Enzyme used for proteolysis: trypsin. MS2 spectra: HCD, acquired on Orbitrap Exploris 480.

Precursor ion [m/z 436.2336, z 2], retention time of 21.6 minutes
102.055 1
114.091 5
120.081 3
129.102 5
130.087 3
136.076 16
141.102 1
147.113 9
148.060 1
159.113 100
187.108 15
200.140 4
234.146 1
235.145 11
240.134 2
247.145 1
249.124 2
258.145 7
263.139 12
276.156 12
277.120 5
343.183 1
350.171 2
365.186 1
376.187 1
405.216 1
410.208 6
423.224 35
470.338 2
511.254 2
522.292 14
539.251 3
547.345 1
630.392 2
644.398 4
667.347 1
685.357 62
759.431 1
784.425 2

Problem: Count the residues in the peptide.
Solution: 7 residues in total.

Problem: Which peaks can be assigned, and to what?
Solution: 147.113 y1 +K; 276.156 y2 +E; 423.224 y3 +F; 522.292 y4 +V; 685.357 y5 +Y; 343.183 y5 2+; 784.425 y6 +V; 187.108 b2 +SV; 350.171 b3 +Y; 129.102 y1-H2O; 130.087 y1-NH3; 258.145 y2-H2O; 405.216 y3-H2O; 667.347 y5-H2O; 159.113 a2; 235.145 VY-CO internal; 247.145 VF internal; 249.124 FE-CO internal; 263.139 VY internal; 277.120 FE internal; 376.187 VFE internal; 410.208 YVF internal; 539.251 YVFE internal; 102.055 imm(E); 120.081 imm(F); 136.076 imm(Y)

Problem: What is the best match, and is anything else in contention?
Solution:
#1 SVYVFEK [0.99]

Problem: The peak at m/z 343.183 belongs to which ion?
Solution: That's y5 2+ at m/z 343.183, in other words the last 5 residues (YVFEK), charge 2+.

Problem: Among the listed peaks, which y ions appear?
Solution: y1, y2, y3, y4, y5 and y6.

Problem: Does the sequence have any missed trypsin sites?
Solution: The peptide contains none.